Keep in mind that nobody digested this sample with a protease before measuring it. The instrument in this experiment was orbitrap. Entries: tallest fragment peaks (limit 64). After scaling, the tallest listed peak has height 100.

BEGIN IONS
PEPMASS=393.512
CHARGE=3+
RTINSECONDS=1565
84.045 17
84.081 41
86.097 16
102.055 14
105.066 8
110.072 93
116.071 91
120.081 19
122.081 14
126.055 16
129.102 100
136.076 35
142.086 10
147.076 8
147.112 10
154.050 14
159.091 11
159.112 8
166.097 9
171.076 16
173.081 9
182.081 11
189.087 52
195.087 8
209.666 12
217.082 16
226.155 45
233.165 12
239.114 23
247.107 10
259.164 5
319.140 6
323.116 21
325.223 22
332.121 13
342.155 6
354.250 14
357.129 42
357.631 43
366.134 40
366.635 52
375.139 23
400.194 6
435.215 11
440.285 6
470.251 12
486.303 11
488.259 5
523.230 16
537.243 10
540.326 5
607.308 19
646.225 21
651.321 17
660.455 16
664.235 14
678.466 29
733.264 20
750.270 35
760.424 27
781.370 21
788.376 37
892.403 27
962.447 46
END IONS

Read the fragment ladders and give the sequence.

The precursor appears at m/z 393.512 with charge 3+; its neutral mass is 1177.514 Da.

y series | from C-terminus | start H2O + H+ (19.018):
y1 182.081: +163.063 = Y
y2 319.140: +137.059 = H
y4 523.230: +204.090 = a gap that could be F + G
y5 651.321: +128.091 = K
y6 788.376: +137.055 = H
y8 962.447: +174.071 = a mass that would fit S + S
From: last y ion; to: whole peptide (MH+); difference: 216.07 = a gap that could be C + L/I, or D + T, or E + S

Combined: [gap 216.07][gap 174.071]HK[gap 204.090]HY. These steps give only the mass of each gap.

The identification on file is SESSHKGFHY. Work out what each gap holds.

216.07: SE, 216.075 by calculation
174.071: SS, 174.064 by calculation
204.090: GF, 204.090 by calculation
Calculated mass 1177.515 Da; observed 1177.514 Da.

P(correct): 99%
Fragment annotation: immonium H at 110.072, a2 at 189.087, y8 at 962.447, immonium K-NH3 at 84.081, y6 at 788.376, immonium Y at 136.076, immonium F at 120.081, y5 at 651.321, immonium E-H2O at 84.045, b2 at 217.082, y4 at 523.230, immonium E at 102.055, internal-HKGF at 470.251, y1 at 182.081, y9-H2O(2+) at 537.243, y2 at 319.140, internal-GFH at 342.155